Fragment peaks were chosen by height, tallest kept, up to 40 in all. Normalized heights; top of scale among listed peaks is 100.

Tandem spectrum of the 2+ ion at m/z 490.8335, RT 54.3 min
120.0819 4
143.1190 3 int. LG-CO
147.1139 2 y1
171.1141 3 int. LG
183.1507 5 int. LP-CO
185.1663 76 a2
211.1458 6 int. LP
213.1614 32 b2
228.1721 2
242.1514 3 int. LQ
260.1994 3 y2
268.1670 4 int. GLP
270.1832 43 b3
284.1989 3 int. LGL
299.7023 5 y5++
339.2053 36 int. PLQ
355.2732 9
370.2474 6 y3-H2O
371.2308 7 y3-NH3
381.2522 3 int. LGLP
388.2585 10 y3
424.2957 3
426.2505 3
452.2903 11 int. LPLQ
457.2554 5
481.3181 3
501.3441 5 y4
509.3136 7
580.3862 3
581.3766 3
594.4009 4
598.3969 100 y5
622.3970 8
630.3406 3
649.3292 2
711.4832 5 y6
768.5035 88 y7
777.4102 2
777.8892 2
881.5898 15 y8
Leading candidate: VLGLPLQLK
Probability: 0.99
Competing matches: n/a
PTMs: none | Formula: C47H85N11O11 | Monoisotopic mass: 979.6430 Da | Precursor error: +9.6 ppm | Intensity explained: 88% | Cleavages seen: 8 of 8 | Species: Homo sapiens | Measured neutral mass: 979.652 Da

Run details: Sample from Homo sapiens. The peptide ions were fragmented by HCD.